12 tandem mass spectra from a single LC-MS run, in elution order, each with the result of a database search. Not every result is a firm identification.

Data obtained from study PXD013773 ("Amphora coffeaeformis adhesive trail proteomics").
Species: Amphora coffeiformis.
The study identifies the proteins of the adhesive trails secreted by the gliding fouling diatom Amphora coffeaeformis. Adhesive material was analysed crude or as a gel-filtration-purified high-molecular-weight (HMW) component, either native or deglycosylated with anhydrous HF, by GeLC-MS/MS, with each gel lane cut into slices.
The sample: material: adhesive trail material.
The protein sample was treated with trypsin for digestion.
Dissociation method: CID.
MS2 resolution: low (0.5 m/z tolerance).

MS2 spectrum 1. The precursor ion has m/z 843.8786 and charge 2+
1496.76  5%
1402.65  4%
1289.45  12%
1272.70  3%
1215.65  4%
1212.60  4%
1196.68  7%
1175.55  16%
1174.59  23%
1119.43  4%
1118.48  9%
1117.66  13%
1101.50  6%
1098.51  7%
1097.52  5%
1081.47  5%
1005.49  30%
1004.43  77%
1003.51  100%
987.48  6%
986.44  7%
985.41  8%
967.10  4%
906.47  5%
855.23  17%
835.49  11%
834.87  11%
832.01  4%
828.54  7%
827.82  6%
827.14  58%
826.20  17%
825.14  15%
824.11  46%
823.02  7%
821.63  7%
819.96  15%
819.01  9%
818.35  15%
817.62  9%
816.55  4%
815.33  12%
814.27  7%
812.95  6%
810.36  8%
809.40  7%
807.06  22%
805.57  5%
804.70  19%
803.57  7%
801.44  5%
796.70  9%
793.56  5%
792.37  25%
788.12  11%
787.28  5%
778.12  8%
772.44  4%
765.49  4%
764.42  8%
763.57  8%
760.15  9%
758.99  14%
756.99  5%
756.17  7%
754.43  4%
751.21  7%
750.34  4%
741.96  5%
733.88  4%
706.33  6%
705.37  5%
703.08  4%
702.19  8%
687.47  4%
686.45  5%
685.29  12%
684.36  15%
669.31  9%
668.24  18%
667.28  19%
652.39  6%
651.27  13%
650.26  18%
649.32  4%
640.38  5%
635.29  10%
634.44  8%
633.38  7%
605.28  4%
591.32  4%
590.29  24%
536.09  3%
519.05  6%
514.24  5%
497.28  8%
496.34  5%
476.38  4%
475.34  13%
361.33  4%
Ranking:
#1 LGNNNGNPNSDDNSVR (99%)
Annotation: [(361.33, "y(3)"), (475.34, "y(4)"), (476.38, "y(4) isotope"), (496.34, "b(5)-NH3"), (590.29, "y(5)"), (591.32, "y(5) isotope"), (667.28, "b(7)-NH3"), (684.36, "b(7)"), (705.37, "y(6)"), (758.99, "y(14) 2+"), (764.42, "b(8)-NH3"), (765.49, "b(8)-NH3 isotope"), (792.37, "y(7)"), (793.56, "y(7) isotope"), (834.87, "precursor-H2O 2+"), (906.47, "y(8)"), (985.41, "y(9)-H2O"), (1003.51, "y(9)"), (1004.43, "y(9) isotope"), (1097.52, "b(11)"), (1117.66, "y(10)"), (1118.48, "y(10) isotope"), (1174.59, "y(11)"), (1175.55, "y(11) isotope"), (1212.60, "b(12)"), (1402.65, "y(13)")]

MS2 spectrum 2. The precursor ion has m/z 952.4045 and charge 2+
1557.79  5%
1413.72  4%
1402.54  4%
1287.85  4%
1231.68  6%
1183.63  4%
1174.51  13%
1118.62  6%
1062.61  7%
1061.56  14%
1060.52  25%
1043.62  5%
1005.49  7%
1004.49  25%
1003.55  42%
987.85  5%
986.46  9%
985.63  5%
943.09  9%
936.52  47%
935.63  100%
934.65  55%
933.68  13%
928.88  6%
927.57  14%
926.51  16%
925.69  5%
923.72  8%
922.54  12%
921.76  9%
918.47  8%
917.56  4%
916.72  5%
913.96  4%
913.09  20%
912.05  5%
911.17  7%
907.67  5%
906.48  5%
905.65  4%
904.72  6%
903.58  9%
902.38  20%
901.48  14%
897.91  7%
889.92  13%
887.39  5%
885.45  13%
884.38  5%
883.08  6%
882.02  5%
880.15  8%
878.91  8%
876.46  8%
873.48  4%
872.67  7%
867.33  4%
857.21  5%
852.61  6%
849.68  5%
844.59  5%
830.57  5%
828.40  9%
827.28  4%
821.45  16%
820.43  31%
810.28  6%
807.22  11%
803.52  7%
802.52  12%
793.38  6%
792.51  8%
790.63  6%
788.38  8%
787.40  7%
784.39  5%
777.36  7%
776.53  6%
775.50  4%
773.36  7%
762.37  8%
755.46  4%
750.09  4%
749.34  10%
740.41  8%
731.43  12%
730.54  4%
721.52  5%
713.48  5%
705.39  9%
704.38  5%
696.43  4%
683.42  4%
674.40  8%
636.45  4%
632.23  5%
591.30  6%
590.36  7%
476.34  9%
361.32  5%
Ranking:
#1 [+57.0215]-C[+57.0215]LGNNNGNPNSDDNSVR (30%)
Annotation: [(361.32, "y(3)"), (590.36, "y(5)"), (705.39, "y(6)"), (713.48, "b(6)-NH3"), (730.54, "b(6)"), (787.40, "b(7)"), (792.51, "y(7)"), (884.38, "b(8)-NH3"), (901.48, "b(8)"), (906.48, "y(8)"), (985.63, "y(9)-H2O"), (986.46, "y(9)-NH3"), (1003.55, "y(9)"), (1004.49, "y(9) isotope"), (1174.51, "y(11)"), (1402.54, "y(13)")]

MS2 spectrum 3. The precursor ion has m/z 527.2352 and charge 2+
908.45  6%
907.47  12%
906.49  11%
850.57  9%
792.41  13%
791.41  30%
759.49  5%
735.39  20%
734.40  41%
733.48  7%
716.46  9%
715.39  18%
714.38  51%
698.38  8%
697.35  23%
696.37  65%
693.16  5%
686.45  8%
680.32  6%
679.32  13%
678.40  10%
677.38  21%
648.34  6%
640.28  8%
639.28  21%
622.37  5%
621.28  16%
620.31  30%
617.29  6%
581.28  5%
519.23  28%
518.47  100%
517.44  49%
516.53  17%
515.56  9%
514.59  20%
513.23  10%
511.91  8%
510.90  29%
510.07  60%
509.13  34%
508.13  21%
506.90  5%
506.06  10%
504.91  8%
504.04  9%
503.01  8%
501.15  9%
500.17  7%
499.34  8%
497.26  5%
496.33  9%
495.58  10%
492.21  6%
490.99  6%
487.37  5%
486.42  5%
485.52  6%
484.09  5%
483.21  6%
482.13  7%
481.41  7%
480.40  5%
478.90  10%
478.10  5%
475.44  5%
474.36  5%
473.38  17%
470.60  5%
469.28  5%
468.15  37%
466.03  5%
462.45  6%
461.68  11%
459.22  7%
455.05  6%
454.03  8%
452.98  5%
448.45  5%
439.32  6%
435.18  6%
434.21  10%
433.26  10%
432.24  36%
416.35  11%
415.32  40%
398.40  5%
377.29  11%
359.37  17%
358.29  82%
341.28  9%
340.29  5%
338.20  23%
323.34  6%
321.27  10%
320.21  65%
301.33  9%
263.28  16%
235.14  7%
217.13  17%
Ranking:
#1 FD[+57.0215]NFDPNK (45%)
#2 [+57.0215]-FDNFDPNK (25%)
Annotation (best match): [(320.21, "b(2)"), (340.29, "y(3)-H2O"), (341.28, "y(3)-NH3"), (358.29, "y(3)"), (359.37, "y(3) isotope"), (434.21, "b(3)"), (473.38, "y(4)"), (474.36, "y(4) isotope"), (518.47, "precursor-H2O 2+"), (581.28, "b(4)"), (620.31, "y(5)"), (621.28, "y(5) isotope"), (679.32, "b(5)-NH3"), (680.32, "b(5)-NH3 isotope"), (696.37, "b(5)"), (697.35, "b(5) isotope"), (734.40, "y(6)"), (735.39, "y(6) isotope"), (906.49, "y(7)"), (907.47, "b(7)"), (908.45, "b(7) isotope")]

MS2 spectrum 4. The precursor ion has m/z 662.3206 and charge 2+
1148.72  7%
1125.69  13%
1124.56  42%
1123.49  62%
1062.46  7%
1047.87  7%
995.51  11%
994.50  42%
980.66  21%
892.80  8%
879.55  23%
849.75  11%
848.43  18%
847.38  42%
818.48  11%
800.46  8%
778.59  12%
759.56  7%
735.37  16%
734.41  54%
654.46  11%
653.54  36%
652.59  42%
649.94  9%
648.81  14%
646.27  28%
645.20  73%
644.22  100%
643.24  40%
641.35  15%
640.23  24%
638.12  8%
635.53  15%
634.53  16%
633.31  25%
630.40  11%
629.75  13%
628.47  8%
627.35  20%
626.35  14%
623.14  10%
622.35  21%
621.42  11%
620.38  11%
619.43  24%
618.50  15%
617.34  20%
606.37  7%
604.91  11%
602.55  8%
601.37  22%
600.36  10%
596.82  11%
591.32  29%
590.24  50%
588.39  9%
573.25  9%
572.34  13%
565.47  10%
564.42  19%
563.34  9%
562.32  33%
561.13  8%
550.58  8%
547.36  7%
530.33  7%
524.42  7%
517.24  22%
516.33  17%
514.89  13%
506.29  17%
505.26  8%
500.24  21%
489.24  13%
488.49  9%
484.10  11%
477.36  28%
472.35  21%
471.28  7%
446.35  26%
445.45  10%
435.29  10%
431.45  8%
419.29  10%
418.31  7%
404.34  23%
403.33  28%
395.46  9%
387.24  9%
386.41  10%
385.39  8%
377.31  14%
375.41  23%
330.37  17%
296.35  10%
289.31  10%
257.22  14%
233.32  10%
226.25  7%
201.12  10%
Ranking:
#1 SIEFLDIEDDK (99%)
Annotation: [(201.12, "b(2)"), (330.37, "b(3)"), (377.31, "y(3)"), (477.36, "b(4)"), (506.29, "y(4)"), (562.32, "y(9) 2+"), (572.34, "b(5)-H2O"), (590.24, "b(5)"), (619.43, "y(5)"), (620.38, "y(5) isotope"), (734.41, "y(6)"), (735.37, "y(6) isotope"), (800.46, "b(7)-H2O"), (818.48, "b(7)"), (847.38, "y(7)"), (848.43, "y(7) isotope"), (994.50, "y(8)"), (995.51, "y(8) isotope"), (1062.46, "b(9)"), (1123.49, "y(9)"), (1124.56, "y(9) isotope")]

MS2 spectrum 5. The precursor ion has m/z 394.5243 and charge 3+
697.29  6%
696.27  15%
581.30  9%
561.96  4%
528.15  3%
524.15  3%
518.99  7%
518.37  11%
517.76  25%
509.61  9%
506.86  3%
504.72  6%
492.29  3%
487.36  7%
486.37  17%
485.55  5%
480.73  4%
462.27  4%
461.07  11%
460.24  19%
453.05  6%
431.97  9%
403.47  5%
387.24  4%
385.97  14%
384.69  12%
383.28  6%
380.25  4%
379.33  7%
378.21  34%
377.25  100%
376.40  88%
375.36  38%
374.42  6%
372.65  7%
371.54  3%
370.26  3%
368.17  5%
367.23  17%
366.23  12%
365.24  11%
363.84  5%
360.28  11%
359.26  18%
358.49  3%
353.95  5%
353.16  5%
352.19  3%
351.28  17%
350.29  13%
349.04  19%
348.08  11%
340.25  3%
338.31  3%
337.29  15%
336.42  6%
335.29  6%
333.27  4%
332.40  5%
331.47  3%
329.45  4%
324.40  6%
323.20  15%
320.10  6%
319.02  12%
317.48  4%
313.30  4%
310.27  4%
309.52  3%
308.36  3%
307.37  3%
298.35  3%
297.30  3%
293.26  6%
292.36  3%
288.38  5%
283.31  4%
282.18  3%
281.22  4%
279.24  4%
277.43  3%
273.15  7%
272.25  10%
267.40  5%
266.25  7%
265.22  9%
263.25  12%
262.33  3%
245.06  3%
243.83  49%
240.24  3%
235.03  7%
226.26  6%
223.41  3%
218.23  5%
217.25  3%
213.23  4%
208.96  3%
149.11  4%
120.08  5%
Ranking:
#1 FDNFD[+57.0215]PNKK (75%)
Annotation: [(243.83, "y(4) 2+"), (263.25, "b(2)"), (349.04, "b(5) 2+ or a(3)"), (359.26, "b(3)-H2O"), (377.25, "b(3)"), (378.21, "b(3) isotope"), (460.24, "y(7) 2+"), (486.37, "y(4)"), (487.36, "y(4) isotope"), (517.76, "y(8) 2+"), (696.27, "b(5)"), (697.29, "b(5) isotope")]

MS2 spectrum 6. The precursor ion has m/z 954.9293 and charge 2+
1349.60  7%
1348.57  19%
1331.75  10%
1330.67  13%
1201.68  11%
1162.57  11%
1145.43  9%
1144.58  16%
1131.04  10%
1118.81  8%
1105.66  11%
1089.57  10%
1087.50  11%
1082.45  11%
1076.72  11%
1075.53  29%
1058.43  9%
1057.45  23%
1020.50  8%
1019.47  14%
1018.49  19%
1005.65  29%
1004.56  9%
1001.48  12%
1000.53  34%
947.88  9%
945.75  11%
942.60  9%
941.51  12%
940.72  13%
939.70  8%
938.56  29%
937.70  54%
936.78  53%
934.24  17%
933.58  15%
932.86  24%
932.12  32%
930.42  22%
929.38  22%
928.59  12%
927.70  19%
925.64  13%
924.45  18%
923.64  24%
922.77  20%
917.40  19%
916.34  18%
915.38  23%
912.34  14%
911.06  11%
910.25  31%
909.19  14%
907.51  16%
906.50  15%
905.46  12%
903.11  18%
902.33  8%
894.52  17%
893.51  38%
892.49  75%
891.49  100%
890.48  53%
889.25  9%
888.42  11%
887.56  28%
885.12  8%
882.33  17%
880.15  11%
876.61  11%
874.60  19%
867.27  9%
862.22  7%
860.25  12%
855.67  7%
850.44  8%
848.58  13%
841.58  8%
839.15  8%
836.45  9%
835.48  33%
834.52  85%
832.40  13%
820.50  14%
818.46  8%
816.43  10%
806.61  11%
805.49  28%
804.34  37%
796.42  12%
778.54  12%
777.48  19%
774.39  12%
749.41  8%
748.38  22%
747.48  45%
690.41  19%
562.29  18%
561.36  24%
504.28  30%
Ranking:
#1 IGAWEEFGQSGWGQD[+57.0215]GK (65%)
#2 [+57.0215]-IGAWEEFGQSGWGQDGK (5%)
Annotation (best match): [(504.28, "y(4)"), (561.36, "y(5)"), (747.48, "y(6)"), (748.38, "y(6) isotope"), (804.34, "y(7)"), (834.52, "y(14) 2+"), (890.48, "b(8)"), (891.49, "y(8)"), (1000.53, "b(9)-H2O"), (1018.49, "b(9)"), (1105.66, "b(10)"), (1144.58, "b(11)-H2O"), (1145.43, "b(11)-H2O isotope"), (1162.57, "b(11)"), (1330.67, "b(12)-H2O"), (1331.75, "b(12)-H2O isotope")]

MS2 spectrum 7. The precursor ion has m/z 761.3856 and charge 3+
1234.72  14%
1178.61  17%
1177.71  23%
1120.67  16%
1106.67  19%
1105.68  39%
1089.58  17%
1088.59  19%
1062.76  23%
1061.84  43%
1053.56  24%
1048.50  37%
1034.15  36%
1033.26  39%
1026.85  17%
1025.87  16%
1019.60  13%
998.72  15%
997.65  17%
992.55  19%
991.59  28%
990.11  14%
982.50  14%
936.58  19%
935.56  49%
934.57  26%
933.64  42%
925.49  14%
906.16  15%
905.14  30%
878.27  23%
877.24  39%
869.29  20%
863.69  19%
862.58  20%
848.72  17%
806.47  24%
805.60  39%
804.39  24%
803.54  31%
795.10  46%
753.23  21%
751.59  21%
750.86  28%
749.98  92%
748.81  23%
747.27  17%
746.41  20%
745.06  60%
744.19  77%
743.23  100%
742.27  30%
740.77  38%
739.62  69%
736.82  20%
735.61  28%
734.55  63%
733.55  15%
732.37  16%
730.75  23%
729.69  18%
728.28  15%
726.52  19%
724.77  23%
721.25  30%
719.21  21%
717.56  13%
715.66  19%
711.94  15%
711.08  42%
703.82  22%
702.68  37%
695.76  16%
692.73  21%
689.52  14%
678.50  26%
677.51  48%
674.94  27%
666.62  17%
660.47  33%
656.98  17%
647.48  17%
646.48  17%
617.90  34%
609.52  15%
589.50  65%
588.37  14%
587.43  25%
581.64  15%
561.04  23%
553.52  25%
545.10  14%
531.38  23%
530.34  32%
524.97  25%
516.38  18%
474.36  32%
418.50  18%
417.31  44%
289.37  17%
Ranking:
#1 K[+14.0157]M[+15.9949]ATVVTSSGQGGGGSVTTAANE[+14.0157]K (65%)
#2 K[+14.0157]M[+15.9949]ATVVTSSGQGGGGSVTTAANEK[+14.0157] (10%)
Annotation (best match): [(553.52, "y(12) 2+"), (561.04, "b(11) 2+"), (589.50, "b(12) 2+"), (617.90, "b(13) 2+"), (660.47, "b(6)"), (869.29, "b(19) 2+"), (935.56, "b(9)"), (936.58, "b(9) isotope"), (991.59, "y(10)"), (1048.50, "y(11)"), (1105.68, "y(12)"), (1106.67, "y(12) isotope"), (1120.67, "b(11)"), (1177.71, "b(12)"), (1178.61, "b(12) isotope"), (1234.72, "b(13)")]

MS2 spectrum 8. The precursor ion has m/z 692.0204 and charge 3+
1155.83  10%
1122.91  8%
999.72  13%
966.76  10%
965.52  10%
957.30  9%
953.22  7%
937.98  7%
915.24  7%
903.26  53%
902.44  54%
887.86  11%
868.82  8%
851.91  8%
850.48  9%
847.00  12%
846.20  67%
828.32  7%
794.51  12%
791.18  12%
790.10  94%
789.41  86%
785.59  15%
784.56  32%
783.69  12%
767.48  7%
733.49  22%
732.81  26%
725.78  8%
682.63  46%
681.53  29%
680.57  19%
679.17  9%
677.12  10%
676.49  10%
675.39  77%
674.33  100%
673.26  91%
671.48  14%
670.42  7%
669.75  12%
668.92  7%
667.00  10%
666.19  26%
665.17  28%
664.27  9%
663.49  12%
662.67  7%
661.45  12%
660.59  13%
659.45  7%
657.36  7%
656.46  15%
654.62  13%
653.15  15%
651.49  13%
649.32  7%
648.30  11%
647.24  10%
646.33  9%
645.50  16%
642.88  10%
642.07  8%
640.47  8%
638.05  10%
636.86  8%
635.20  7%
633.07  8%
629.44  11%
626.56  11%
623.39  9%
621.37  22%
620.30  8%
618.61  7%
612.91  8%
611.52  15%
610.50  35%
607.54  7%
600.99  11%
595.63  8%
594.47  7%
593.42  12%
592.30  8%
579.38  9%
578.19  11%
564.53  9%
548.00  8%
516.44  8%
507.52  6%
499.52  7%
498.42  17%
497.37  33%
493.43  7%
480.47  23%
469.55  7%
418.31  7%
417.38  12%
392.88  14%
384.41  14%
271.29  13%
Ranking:
#1 GNVLIIDEN[-17.0265]GPGKPPDDNVK (25%)
#2 GNVLIIDENGPGKPPDDN[-17.0265]VK (10%)
Annotation (best match): [(271.29, "b(3)"), (384.41, "b(4)"), (497.37, "b(5)"), (593.42, "b(6)-NH3"), (610.50, "b(6)"), (611.52, "b(6) isotope"), (635.20, "y(18) 3+"), (670.42, "y(6)-NH3"), (673.26, "y(19) 3+"), (767.48, "y(7)-NH3"), (784.56, "y(7)"), (785.59, "y(7) isotope"), (789.41, "y(15) 2+"), (846.20, "y(16) 2+"), (902.44, "y(17) 2+"), (915.24, "b(18) 2+")]

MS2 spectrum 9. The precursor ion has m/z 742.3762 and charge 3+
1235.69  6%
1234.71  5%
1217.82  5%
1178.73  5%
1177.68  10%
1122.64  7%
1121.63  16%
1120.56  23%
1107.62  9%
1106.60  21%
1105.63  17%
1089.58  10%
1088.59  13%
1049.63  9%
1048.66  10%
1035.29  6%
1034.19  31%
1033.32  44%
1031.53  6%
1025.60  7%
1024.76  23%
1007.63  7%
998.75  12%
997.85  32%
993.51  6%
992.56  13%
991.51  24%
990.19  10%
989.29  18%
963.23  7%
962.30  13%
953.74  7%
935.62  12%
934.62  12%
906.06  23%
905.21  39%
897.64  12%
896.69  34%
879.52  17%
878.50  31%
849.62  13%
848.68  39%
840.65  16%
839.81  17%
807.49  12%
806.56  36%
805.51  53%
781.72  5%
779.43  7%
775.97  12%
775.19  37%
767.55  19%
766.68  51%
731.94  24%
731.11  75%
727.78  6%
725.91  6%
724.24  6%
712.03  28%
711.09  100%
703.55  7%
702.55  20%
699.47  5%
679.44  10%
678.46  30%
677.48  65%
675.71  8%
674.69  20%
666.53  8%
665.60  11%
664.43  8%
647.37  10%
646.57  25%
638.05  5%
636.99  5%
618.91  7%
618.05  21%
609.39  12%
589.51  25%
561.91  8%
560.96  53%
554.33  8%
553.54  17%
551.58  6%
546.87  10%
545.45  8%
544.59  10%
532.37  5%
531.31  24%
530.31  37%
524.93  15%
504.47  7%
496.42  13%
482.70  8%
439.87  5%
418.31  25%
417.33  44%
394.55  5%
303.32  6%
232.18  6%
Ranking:
#1 LEGH[+57.0215]KAQIQTTWTAWNQR (15%)
#2 LE[+57.0215]GHKAQIQTTWTAWNQR (10%)
#3 LEGHK[+57.0215]AQIQTTWTAWNQR (5%)
Annotation (best match): [(303.32, "y(2)"), (417.33, "y(3)"), (646.57, "y(10) 2+"), (725.91, "b(12) 2+"), (766.68, "y(12) 2+"), (775.19, "y(6)"), (905.21, "b(15) 2+"), (934.62, "b(8)"), (962.30, "b(16) 2+")]

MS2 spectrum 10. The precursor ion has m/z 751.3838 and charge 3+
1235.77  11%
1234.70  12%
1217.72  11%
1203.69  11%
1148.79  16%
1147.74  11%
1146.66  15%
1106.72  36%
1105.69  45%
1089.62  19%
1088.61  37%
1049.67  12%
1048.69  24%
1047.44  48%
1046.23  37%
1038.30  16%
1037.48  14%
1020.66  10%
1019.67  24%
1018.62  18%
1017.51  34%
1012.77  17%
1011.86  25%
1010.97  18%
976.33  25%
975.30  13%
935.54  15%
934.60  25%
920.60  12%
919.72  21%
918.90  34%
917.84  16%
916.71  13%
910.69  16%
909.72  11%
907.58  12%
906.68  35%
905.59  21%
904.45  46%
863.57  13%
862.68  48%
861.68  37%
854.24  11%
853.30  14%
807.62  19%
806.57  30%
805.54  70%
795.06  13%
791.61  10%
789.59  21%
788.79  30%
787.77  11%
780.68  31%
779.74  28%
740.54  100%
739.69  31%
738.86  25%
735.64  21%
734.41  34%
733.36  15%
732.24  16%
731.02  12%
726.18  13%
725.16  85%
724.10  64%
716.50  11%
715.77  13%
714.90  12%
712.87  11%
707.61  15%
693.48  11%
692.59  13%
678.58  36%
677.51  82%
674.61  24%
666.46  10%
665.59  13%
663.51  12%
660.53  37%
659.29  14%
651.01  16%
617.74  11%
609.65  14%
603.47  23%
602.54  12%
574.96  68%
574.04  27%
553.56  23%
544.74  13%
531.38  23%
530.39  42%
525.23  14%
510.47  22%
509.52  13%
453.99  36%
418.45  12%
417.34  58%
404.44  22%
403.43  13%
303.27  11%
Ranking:
#1 LHYFNQTIESLRQSDFPR via the M+1 peak (98%)
Annotation: [(509.52, "b(8) 2+"), (553.56, "y(9) 2+"), (574.04, "b(9) 2+"), (617.74, "y(10) 2+ or b(10) 2+"), (674.61, "y(11) 2+"), (725.16, "y(12) 2+"), (788.79, "y(13) 2+"), (904.45, "b(7)"), (1017.51, "b(8)"), (1105.69, "y(9)"), (1106.72, "y(9) isotope"), (1146.66, "b(9)"), (1147.74, "b(9) isotope"), (1234.70, "y(10)"), (1235.77, "y(10) isotope")]

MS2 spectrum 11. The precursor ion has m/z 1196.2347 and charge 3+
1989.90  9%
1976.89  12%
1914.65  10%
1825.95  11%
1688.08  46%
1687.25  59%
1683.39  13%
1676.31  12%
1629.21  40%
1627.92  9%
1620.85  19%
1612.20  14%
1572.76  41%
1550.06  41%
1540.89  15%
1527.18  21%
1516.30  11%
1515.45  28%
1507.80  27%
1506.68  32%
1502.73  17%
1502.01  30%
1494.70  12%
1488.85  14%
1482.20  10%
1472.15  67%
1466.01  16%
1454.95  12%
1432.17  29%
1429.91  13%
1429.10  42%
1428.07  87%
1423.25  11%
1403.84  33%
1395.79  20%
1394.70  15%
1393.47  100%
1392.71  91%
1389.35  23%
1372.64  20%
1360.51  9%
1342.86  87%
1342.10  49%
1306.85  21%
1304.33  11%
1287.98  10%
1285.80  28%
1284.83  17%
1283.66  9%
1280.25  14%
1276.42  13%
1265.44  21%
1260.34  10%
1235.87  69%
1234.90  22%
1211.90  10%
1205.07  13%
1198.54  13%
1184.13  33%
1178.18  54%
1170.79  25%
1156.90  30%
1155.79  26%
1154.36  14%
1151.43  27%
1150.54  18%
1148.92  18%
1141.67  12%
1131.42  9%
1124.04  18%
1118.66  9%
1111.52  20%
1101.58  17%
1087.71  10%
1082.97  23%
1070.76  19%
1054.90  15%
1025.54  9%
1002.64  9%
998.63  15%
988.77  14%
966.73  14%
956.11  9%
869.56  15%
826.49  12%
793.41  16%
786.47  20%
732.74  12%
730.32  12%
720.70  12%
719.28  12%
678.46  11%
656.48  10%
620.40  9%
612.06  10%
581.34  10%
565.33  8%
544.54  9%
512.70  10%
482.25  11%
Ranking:
#1 TIDIDSSATDVTFIFDFLSVDSM[+15.9949]ADDQ[+0.9840]KVFAR (55%)
Annotation: [(620.40, "y(5)"), (793.41, "y(14) 2+"), (1054.90, "y(18) 2+"), (1111.52, "y(19) 2+"), (1118.66, "b(11)"), (1284.83, "y(22) 2+ or y(11)"), (1342.10, "y(23) 2+"), (1392.71, "y(24) 2+"), (1428.07, "y(25) 2+"), (1472.15, "y(26) 2+"), (1515.45, "y(27) 2+"), (1572.76, "y(28) 2+"), (1629.21, "y(29) 2+"), (1687.25, "y(30) 2+")]

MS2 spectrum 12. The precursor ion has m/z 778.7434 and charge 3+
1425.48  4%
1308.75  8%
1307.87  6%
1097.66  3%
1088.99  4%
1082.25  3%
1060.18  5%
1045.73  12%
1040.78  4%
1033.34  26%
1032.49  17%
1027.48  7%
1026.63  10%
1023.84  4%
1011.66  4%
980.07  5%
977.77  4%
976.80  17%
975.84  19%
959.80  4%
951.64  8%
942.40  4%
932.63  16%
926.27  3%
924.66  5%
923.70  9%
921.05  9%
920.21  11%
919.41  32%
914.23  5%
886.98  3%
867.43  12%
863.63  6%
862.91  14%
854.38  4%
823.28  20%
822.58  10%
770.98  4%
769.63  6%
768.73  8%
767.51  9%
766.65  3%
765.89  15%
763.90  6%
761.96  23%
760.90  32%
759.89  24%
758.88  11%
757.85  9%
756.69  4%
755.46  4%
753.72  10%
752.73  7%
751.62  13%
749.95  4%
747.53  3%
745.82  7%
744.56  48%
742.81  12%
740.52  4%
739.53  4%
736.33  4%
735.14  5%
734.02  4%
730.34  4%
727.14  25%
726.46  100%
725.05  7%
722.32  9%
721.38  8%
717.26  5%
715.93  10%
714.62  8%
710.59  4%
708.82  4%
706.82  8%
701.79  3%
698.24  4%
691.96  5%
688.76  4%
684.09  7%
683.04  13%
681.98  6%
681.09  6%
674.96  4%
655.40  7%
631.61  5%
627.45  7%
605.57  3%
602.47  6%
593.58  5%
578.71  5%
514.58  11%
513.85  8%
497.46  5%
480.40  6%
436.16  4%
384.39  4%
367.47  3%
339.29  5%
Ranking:
#1 GNVLIIDEN[+0.9840]GPGKPPDDNVKGGK (55%)
#2 GNVLIIDENGPGKPPDDNVKGGK via the M+1 peak (35%)
Annotation (best match): [(497.46, "b(5)"), (513.85, "y(10) 2+ or b(10) 2+"), (602.47, "y(6)"), (717.26, "y(7)"), (742.81, "b(15)-H2O 2+"), (759.89, "y(22) 3+"), (862.91, "y(17) 2+"), (919.41, "y(18) 2+"), (975.84, "y(19) 2+"), (1026.63, "y(10) or b(10)"), (1032.49, "y(20) 2+"), (1082.25, "y(21) 2+"), (1308.75, "y(13) or b(13)")]